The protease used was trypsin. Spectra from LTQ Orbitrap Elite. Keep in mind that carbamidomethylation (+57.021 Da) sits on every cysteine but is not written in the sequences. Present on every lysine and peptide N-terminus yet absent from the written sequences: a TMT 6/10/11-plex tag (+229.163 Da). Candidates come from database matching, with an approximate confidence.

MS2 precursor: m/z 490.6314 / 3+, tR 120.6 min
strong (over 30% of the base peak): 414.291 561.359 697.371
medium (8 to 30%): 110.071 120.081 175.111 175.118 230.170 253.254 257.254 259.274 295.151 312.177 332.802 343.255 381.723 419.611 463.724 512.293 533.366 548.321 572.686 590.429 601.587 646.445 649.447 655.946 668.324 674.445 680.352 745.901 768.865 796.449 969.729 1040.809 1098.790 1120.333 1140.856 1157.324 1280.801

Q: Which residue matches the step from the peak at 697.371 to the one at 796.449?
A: The difference is 99.078, which corresponds to valine (V), residue mass 99.068.

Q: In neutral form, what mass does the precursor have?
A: Computed: 1468.872 Da. Method: (m/z − 1.00728) × 3.

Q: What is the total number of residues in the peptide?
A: 11 amino acid residues.

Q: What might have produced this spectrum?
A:
- LAFLVGQSIHR (confidence 99%)

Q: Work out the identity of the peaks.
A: imm(H) (110.071), imm(F) (120.081), y1 (175.118), intact tag (230.170), y2-NH3 (295.151), y2 (312.177), b1 (343.255), b2 (414.291), y4 (512.293), a3 (533.366), b3 (561.359), a4 (646.445), b4 (674.445), y6-NH3 (680.352), y6 (697.371), y7 (796.449)